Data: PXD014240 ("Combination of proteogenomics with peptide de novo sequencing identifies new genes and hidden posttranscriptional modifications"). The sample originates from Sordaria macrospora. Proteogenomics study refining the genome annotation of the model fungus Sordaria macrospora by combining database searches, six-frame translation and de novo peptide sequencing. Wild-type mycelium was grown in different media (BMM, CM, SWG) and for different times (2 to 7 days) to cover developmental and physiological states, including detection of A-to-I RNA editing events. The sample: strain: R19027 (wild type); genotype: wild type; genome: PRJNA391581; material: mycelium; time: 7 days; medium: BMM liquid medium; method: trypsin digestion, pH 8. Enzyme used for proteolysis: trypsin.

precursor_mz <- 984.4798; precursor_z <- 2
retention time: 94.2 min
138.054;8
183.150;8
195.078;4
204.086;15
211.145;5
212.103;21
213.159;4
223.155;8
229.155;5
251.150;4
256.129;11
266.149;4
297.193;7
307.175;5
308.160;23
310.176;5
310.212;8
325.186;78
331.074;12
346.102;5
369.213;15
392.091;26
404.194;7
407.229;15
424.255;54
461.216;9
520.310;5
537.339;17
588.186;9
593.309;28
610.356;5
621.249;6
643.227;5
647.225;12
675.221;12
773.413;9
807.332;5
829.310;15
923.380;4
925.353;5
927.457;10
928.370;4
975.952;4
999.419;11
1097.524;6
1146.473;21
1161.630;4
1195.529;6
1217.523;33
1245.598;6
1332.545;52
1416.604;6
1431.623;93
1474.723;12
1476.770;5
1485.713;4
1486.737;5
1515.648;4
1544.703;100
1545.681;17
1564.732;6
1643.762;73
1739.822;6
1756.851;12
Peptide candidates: no confident match
Precursor neutral mass: 1966.945 Da